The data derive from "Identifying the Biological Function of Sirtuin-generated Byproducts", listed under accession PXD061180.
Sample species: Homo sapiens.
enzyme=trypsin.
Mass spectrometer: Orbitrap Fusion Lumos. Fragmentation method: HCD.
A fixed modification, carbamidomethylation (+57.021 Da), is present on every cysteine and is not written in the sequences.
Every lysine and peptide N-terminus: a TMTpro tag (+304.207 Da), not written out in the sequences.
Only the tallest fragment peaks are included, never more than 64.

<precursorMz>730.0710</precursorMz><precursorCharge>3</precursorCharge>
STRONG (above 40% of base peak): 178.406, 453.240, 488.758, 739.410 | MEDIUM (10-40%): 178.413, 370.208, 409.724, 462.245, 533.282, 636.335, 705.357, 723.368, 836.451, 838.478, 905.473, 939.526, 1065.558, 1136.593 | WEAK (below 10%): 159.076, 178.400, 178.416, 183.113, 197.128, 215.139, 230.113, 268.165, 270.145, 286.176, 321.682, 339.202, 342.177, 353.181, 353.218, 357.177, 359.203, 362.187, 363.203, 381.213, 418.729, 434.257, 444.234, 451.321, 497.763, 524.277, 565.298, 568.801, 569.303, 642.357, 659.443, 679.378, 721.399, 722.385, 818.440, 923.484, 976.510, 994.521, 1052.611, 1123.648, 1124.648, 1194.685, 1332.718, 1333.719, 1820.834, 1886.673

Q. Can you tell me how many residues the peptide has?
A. Peptide length = 19 residues.

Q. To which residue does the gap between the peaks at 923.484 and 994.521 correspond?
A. For a gap of 71.037, the match is alanine (A), with residue mass 71.037.

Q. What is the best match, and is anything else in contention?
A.
1. EMASLSAAAITVPPSVPSR (prob. 99%)

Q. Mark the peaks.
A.
739.41  y7
939.53  y9
723.37  b4
705.36  b4-H2O
636.34  b3
838.48  y8
905.47  b6-H2O
370.21  y7++
1065.56  b8
1136.59  b9
836.45  b5
1052.61  y10
642.36  y6
923.48  b6
359.20  y3
994.52  b7
381.21  VPPS internal
268.17  AIT-H2O internal
722.39  y7-NH3
1124.65  y11 iso1
976.51  b7-H2O
1123.65  y11
565.30  b2
321.68  y6++
818.44  b5-H2O
197.13  VP internal
342.18  y3-NH3
434.26  b1
1194.69  y12
721.40  y7-H2O
1333.72  b11-H2O iso1
215.14  IT internal
1332.72  b11-H2O
159.08  AS internal
286.18  AIT internal
230.11  SAA internal

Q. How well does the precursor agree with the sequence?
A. Expected m/z 730.0704; deviation +0.8 ppm.

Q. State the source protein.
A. Protein diaphanous homolog 1 (DIAPH1, O60610), residues 561 to 579.